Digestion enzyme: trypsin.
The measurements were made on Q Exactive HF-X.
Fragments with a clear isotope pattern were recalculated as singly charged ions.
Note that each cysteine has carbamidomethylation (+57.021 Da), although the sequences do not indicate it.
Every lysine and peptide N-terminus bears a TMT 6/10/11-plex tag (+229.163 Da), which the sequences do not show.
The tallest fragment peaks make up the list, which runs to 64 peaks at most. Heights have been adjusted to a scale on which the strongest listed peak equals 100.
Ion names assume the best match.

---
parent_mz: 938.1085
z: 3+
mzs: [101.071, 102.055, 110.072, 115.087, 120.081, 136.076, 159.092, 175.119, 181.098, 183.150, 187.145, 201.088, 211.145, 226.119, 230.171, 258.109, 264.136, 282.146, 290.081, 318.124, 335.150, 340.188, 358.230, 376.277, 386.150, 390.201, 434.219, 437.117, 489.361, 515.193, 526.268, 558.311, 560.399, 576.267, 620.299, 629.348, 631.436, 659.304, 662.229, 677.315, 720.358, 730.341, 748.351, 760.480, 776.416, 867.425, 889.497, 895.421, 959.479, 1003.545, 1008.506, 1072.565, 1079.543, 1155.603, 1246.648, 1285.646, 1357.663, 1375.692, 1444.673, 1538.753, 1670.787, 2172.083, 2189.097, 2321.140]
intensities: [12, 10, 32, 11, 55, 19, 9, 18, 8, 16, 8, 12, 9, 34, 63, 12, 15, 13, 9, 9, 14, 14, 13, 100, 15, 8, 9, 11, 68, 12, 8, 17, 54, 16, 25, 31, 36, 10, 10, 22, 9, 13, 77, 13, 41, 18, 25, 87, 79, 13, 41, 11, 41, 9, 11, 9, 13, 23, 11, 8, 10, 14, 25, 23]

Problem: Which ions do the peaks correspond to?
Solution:
175.119	y1
335.150	y2
434.219	y3
620.299	y4
959.479	y7
1072.565	y8
390.201	b1
576.267	b3
677.315	b4
748.351	b5
895.421	b6
1008.506	b7
1079.543	b8
318.124	y2-NH3
1155.603	y9-CH4SO
1444.673	y11-CH4SO
659.304	b4-H2O
730.341	b5-H2O
720.358	a5
867.425	a6
340.188	internal PIE
386.150	internal PQC
437.117	internal CEM(ox)
515.193	internal PQCE
526.268	internal PIEW
662.229	internal PQCEM(ox)
101.071	imm Q
102.055	imm E
120.081	imm F
159.092	imm W
230.171	cleaved tag

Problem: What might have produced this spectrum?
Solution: CGETAFIAPQCEM(ox)IPIEWVCR - 99%

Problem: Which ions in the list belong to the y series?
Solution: y1, y2, y3, y4, y7 and y8.

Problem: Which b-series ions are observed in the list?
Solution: b1, b3, b4, b5, b6, b7 and b8.